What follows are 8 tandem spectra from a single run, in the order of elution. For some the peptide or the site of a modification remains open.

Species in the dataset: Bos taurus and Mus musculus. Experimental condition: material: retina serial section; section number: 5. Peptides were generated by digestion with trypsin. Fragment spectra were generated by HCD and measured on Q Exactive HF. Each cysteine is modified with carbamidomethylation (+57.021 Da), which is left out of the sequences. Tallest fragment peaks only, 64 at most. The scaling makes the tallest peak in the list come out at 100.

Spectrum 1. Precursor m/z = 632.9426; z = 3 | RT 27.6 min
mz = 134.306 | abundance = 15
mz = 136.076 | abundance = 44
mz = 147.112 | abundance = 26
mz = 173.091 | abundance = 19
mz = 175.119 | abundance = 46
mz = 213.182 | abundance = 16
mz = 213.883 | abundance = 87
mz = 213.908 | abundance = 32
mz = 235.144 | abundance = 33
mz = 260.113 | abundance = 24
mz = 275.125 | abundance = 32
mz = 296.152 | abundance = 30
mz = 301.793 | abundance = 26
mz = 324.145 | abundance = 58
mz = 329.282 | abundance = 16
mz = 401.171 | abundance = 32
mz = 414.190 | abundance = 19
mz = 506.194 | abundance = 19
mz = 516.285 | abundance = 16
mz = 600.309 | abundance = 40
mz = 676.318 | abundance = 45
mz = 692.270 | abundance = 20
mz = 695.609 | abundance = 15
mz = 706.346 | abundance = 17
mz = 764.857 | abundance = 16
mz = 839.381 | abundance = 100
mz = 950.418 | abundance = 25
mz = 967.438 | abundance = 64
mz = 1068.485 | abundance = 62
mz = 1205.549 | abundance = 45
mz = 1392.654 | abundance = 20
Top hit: ACHHWHTQYCNNIR, 0.99
Calculated monoisotopic mass: 1895.8056 Da
Mass error: +0.2 ppm
Intensity explained: 57%
Cleavages seen: 8 of 13
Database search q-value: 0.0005
Organism: Mus musculus
Residues the ladder does not order: A1-H4, N11-I13
What each peak is: 136.08: immonium Y, 175.12: y1, 275.13: int HH, 296.15: int HW-CO, 324.15: int HW, 506.19: b4, 516.29: y4, 676.32: y5, 692.27: b5, 839.38: y6, 950.42: y7-NH3, 967.44: y7, 1068.49: y8, 1205.55: y9

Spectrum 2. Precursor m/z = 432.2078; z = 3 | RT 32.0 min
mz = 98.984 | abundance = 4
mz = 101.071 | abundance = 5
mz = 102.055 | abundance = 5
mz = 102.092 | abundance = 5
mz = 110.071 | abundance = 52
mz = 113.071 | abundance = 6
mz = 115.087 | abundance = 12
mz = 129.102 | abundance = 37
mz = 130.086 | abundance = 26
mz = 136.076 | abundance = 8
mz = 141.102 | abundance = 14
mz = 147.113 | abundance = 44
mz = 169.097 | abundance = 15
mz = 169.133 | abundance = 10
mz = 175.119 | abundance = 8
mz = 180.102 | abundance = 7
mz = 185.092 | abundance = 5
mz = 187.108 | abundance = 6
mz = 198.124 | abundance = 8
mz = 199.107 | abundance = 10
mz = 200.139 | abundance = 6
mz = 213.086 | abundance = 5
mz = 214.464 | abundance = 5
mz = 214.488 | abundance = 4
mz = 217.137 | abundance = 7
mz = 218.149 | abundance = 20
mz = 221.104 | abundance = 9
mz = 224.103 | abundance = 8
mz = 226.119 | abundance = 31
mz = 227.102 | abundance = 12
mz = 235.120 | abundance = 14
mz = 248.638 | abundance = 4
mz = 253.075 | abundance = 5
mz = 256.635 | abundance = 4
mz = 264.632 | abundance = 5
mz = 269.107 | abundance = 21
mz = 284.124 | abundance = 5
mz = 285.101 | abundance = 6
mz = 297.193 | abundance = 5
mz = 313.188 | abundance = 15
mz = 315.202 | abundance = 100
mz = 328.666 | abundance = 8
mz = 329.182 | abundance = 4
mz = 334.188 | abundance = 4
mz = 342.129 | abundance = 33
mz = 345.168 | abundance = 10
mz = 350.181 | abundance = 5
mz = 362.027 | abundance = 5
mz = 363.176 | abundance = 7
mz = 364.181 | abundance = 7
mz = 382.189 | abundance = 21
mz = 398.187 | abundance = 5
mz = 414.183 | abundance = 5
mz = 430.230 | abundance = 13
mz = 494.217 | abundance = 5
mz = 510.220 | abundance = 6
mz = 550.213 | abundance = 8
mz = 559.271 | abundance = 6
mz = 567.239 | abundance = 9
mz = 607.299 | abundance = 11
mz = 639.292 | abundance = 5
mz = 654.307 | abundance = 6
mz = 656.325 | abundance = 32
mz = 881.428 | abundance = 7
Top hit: LM(+31.99)HPQPEDPAK, 0.80 or other, 0.20
What each peak is: 101.07: immonium Q, 102.06: immonium E, 110.07: immonium H, 129.10: y1-H2O, 130.09: y1-NH3, 147.11: y1, 200.14: y2-H2O, 218.15: y2, 284.12: int DPA, 297.19: y3-H2O, 315.20: y3, 328.67: y6²⁺, 342.13: int PED, 363.18: int HPQ, 414.18: b3, 430.23: y4, 510.22: int PEDPA, 559.27: y5, 567.24: int PQPED, 639.29: b5, 656.33: y6, 881.43: y8

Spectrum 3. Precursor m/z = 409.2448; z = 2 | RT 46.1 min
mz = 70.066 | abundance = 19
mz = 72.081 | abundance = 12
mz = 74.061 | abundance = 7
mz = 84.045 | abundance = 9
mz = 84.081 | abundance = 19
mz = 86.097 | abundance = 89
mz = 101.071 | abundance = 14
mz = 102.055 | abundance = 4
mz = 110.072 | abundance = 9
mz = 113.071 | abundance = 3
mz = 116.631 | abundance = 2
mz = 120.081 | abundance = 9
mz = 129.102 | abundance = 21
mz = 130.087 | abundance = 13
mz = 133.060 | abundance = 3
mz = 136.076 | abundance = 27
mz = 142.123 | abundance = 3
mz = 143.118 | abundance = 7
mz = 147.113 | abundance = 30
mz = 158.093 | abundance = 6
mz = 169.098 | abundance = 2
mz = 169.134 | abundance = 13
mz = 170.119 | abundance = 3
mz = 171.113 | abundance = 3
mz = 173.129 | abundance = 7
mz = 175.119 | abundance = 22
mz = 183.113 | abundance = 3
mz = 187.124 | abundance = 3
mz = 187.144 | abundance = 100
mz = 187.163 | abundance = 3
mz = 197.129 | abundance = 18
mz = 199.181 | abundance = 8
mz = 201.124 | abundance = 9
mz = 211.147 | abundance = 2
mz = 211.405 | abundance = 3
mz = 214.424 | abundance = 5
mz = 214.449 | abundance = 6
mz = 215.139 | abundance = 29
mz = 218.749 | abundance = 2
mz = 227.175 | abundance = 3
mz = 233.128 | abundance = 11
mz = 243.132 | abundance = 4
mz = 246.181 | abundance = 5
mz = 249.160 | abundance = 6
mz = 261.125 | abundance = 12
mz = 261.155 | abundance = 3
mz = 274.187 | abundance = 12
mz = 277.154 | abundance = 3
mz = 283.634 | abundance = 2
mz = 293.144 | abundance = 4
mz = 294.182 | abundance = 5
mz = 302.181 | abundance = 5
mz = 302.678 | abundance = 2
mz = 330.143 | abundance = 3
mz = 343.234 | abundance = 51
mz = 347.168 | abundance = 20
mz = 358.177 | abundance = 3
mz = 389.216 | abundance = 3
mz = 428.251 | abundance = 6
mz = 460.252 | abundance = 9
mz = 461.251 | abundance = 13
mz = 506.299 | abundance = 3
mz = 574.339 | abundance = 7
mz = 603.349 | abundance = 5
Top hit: TLPYPVK, 0.98
Calculated monoisotopic mass: 816.4745 Da
Mass error: +0.6 ppm
Intensity explained: 65%
Cleavages seen: 5 of 6
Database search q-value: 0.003
Residues the ladder does not order: T1-L2
What each peak is: 70.07: immonium P, 72.08: immonium V, 74.06: a1, 84.08: immonium K-NH3, 86.10: immonium L/I, 129.10: y1-H2O, 130.09: y1-NH3, 136.08: immonium Y, 147.11: y1, 187.14: a2, 197.13: b2-H2O, 215.14: b2, 233.13: int PY-CO, 246.18: y2, 261.13: int PY, 294.18: b3-H2O, 302.18: y5²⁺, 343.23: y3, 358.18: int PYP, 506.30: y4, 603.35: y5

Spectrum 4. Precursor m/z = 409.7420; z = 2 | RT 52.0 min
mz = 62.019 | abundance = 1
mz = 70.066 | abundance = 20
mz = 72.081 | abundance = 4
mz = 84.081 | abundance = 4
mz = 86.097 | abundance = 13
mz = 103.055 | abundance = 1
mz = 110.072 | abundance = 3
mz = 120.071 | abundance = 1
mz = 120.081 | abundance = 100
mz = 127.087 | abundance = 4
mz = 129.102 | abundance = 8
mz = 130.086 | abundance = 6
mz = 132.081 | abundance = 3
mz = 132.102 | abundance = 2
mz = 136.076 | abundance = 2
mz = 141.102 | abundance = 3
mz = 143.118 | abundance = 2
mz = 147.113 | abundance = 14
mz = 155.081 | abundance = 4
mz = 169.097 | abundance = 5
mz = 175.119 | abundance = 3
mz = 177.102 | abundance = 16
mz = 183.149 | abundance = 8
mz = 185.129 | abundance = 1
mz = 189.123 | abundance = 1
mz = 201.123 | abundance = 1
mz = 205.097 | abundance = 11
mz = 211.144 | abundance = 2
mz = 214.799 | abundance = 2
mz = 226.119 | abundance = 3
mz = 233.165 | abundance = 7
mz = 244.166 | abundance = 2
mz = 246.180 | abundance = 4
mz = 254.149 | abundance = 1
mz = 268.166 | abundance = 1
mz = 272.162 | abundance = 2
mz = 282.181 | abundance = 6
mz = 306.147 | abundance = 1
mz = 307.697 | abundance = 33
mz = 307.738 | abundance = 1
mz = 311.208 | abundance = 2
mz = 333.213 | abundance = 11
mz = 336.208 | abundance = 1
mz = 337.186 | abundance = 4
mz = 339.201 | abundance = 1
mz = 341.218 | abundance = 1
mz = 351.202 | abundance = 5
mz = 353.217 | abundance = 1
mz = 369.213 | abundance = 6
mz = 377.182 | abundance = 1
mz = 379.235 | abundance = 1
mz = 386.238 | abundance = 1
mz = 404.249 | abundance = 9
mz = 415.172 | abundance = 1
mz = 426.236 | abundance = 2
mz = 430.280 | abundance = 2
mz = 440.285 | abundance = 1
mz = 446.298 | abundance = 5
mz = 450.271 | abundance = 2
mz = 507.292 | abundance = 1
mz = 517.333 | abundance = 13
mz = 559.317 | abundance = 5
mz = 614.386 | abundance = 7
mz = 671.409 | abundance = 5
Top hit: FGPALSVK, 0.90
Calculated monoisotopic mass: 817.4698 Da
Mass error: -0.4 ppm
Intensity explained: 79%
Cleavages seen: 7 of 7
Residues the ladder does not order: none
What each peak is: 70.07: immonium P, 72.08: immonium V, 84.08: immonium K-NH3, 86.10: immonium L/I, 120.08: immonium F, 127.09: int GP-CO, 129.10: y1-H2O, 130.09: y1-NH3, 141.10: int PA-CO, 147.11: y1, 155.08: int GP, 169.10: int PA, 177.10: a2, 185.13: int AL, 201.12: int LS, 205.10: b2, 226.12: int GPA, 246.18: y2, 254.15: int ALS-H2O, 272.16: int ALS, 282.18: int PAL, 307.70: y6²⁺, 333.21: y3, 336.21: y7²⁺, 339.20: int GPAL, 369.21: int PALS, 446.30: y4, 517.33: y5, 614.39: y6, 671.41: y7

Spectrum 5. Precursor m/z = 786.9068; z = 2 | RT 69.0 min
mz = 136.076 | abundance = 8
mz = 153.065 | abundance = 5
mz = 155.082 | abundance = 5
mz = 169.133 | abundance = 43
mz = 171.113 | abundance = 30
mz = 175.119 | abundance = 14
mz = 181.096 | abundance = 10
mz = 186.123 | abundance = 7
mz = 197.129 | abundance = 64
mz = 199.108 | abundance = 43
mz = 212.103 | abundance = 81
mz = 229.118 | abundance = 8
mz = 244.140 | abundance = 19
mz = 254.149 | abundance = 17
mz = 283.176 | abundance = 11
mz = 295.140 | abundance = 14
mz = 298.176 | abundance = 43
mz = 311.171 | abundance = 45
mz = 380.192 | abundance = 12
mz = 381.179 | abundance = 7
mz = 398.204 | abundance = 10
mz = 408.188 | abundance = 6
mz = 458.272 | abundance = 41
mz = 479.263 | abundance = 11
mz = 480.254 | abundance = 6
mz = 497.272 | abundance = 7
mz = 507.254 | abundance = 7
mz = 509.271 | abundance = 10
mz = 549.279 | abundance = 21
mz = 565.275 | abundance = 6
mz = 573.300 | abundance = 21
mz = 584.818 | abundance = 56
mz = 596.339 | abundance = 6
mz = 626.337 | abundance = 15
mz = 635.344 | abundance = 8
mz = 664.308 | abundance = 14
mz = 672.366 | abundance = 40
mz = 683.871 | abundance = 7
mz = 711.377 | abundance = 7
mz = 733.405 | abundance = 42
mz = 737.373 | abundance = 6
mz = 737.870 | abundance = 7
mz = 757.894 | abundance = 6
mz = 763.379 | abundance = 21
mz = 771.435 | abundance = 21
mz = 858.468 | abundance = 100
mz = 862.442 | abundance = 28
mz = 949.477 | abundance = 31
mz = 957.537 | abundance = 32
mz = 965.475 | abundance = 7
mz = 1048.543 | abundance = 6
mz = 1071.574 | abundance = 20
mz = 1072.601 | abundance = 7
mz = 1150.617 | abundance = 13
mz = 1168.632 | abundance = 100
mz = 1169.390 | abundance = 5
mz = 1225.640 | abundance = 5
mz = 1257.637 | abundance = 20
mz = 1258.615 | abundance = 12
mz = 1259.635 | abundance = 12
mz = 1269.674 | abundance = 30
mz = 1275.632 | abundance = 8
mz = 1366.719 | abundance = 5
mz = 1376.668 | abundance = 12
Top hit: VPTP(+15.99)NVSVVDLTCR, 0.75 or other, 0.25
What each peak is: 169.13: a2, 175.12: y1, 197.13: b2, 298.18: b3, 507.25: b5-H2O, 549.28: y4, 664.31: y5, 711.38: b7, 737.37: y13²⁺, 737.87: y13²⁺ M+1, 763.38: y6, 862.44: y7, 949.48: y8, 1048.54: y9, 1257.64: y11-H2O, 1258.62: y11-NH3, 1275.63: y11, 1376.67: y12

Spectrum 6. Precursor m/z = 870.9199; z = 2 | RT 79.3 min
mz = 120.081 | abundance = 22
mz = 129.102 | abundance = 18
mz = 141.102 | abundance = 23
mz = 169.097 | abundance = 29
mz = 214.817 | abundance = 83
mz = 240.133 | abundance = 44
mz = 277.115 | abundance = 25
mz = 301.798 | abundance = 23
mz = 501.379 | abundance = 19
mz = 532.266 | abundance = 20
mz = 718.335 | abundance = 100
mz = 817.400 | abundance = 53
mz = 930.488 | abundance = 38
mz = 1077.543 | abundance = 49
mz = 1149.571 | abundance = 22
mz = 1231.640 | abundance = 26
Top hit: EFPAAM(+15.99)FLVGEGGAAEK isolated at M+1, 0.85 or other, 0.15
Calculated monoisotopic mass: 1738.8236 Da
Intensity explained: 71%
Cleavages seen: 6 of 16
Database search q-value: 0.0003
Organism: Mus musculus
Residues the ladder does not order: E1-F2, P3-M6, G10-E11, G12-K17
What each peak is: 120.08: immonium F, 129.10: y1-H2O, 141.10: int PA-CO, 169.10: int PA, 240.13: int PAA, 277.12: b2, 532.27: y6, 718.34: y8, 817.40: y9, 930.49: y10, 1077.54: y11

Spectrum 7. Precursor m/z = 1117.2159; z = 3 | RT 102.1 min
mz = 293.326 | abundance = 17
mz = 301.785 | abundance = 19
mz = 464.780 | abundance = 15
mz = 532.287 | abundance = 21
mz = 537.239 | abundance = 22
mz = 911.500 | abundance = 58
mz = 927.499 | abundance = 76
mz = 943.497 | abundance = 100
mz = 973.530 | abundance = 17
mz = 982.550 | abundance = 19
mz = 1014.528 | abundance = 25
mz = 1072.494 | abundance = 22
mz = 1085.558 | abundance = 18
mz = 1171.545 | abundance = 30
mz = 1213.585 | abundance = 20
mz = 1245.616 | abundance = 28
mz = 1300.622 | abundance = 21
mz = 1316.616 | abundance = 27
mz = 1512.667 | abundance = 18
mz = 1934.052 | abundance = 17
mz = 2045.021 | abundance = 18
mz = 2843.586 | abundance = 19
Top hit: FGENHAIM(+15.99)GVVFTWIMALACAAPPLVGW(+31.99)SR, 0.35 or other, 0.65
What each peak is: 537.24: y4, 943.50: y8, 1014.53: y9, 1072.49: b10, 1085.56: y10, 1171.55: b11, 1245.62: y11, 1300.62: b12-H2O, 1316.62: y12

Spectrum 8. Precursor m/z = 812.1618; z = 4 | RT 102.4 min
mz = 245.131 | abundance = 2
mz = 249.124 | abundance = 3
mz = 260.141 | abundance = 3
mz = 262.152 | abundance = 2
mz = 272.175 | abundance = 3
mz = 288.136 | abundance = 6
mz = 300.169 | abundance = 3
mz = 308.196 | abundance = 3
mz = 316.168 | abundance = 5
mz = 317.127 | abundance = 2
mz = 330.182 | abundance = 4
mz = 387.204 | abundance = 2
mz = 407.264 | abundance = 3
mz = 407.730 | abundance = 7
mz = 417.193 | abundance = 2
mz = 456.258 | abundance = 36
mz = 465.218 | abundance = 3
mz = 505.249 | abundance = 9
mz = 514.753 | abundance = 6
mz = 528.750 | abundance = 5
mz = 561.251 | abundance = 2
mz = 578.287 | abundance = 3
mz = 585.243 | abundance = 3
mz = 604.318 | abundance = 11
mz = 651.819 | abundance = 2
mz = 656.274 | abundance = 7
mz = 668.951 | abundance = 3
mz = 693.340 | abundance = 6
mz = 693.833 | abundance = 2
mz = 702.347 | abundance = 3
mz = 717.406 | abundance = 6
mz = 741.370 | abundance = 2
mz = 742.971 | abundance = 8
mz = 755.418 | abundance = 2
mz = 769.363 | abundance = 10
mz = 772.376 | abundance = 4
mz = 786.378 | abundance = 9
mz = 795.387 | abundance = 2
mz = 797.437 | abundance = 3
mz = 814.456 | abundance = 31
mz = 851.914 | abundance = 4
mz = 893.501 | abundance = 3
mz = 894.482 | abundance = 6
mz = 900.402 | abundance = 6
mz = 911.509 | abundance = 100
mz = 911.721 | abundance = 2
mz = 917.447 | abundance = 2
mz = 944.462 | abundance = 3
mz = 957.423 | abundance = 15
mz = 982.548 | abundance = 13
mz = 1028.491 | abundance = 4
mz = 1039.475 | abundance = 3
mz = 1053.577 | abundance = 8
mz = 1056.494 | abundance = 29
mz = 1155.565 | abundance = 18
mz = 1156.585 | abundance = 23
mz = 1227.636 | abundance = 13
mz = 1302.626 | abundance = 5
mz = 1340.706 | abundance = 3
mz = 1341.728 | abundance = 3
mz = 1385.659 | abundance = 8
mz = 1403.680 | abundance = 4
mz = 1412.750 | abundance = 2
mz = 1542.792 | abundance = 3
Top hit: SM(+15.99)IHSHPHLVAEAFRALASAQCPQFGIPR isolated at M+1, 0.40 or other, 0.60
What each peak is: 272.18: y2, 407.73: y7²⁺, 528.75: b9²⁺, 578.29: b10²⁺, 717.41: y6, 797.44: y7-NH3, 814.46: y7, 1056.49: b9, 1155.57: b10